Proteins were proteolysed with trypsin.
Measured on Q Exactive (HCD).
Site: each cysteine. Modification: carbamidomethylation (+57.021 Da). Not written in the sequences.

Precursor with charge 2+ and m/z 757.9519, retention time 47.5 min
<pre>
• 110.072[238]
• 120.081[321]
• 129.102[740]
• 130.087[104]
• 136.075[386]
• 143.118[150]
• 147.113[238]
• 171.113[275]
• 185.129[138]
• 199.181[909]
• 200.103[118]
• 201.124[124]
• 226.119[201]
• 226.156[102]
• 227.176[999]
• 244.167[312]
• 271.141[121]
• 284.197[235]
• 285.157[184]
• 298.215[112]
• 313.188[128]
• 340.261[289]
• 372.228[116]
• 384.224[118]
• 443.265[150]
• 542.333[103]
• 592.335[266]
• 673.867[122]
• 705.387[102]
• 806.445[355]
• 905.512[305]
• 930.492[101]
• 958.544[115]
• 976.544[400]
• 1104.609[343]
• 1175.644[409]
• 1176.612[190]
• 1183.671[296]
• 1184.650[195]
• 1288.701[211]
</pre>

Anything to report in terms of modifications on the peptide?
No, none.

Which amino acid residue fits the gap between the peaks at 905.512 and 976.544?
The distance between the peaks is 71.032, which fits the residue mass of alanine (A), 71.037.

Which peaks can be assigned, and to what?
129.102 [y1-H2O] | 130.087 [y1-NH3] | 136.075 [imm(Y)] | 143.118 [int AV-CO] | 147.113 [y1] | 171.113 [int AV] | 185.129 [int LA] | 199.181 [a2] | 200.103 [int AQ] | 201.124 [int VT] | 226.119 [int GAP] | 226.156 [y2-H2O] | 227.176 [b2] | 244.167 [y2] | 271.141 [int AQA] | 298.215 [int ILA] | 313.188 [int LAQ] | 340.261 [b3] | 372.228 [y4] | 384.224 [int LAQA] | 443.265 [y5] | 542.333 [y6] | 705.387 [y7] | 806.445 [y8] | 905.512 [y9] | 958.544 [y10-H2O] | 976.544 [y10] | 1104.609 [y11] | 1175.644 [y12] | 1183.671 [b12-NH3]

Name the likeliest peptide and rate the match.
IILAQAVTYVAGAPK
Chance of being right: 0.99
Competing matches: nothing close

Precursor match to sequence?
The theoretical m/z is 757.9507, which gives an error of +1.6 ppm.

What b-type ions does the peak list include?
b2 and b3.

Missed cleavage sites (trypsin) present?
It has none.

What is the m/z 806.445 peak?
The annotation at m/z 806.445 is y8, which stands for the last 8 residues (TYVAGAPK), charge 1+.